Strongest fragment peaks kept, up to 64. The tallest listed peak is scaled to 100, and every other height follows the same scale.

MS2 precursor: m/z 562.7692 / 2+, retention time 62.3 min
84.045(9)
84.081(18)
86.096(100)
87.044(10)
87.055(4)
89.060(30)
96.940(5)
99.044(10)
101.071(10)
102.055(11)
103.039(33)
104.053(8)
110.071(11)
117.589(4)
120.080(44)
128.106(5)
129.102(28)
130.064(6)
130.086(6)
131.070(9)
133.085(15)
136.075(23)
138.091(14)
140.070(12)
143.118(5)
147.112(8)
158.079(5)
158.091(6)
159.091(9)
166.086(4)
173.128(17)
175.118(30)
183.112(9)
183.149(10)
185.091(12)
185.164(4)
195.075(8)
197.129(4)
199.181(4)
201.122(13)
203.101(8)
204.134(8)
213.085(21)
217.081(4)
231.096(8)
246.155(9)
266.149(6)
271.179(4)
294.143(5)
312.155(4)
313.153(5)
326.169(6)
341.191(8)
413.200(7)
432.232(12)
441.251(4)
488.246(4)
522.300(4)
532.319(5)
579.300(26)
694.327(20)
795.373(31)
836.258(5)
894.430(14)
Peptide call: ETVTDFWAR
Reliability: 0.99
Modified residues: none; Molecular formula: C51H73N13O16; Mass error: -5.3 ppm; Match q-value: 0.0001; Source protein: Putative CRISPR-associated protein Cas8a1/Csx13 (NITMOv2_1505, A0A0K2GAE4); Protein's organism: Nitrospira moscoviensis; Precursor neutral mass: 1123.524 Da; Order taken from the database: E1-T2
Identified fragments: 84.045: imm(E-H2O); 102.055: a1+; 120.080: imm(F); 158.091: y1-NH3+; 159.091: imm(W); 175.118: y1+; 203.101: a2+; 213.085: b2-H2O+; 231.096: b2+; 246.155: y2+; 312.155: b3-H2O+; 413.200: b4-H2O+; 432.232: y3+; 579.300: y4+; 694.327: y5+; 795.373: y6+

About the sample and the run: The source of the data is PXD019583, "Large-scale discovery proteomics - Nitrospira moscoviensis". The sample derives from Nitrospira moscoviensis. The sample: run type: fraction series; strain: M-1; genome: NZ_CP011801.1; material: cells; medium: NOB mineral salts medium with nitrite; setting: membrane bioreactor, steady state; extract: soluble protein fraction, high pH reversed-phase fractionated; fraction: high pH fraction 4. The digestion used trypsin. Run on Q Exactive.